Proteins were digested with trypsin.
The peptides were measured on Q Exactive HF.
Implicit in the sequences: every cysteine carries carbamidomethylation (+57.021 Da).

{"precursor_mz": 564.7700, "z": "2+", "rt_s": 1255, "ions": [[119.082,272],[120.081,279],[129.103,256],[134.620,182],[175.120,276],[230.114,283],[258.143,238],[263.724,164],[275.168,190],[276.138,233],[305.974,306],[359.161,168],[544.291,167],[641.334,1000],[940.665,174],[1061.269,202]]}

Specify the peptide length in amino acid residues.
The peptide has 10 residues.

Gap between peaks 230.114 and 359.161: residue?
Here the gap is 129.047, a match for glutamate (E) with its residue mass of 129.043.

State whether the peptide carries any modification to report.
The answer is no.

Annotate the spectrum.
y1+ at 175.120, b2+ at 230.114, b3+ at 359.161, y5+ at 544.291, y6+ at 641.334

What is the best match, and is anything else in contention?
TQEEPPGQSR (99%)

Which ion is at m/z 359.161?
m/z 359.161 is b3+: the first 3 residues (TQE), charge 1+.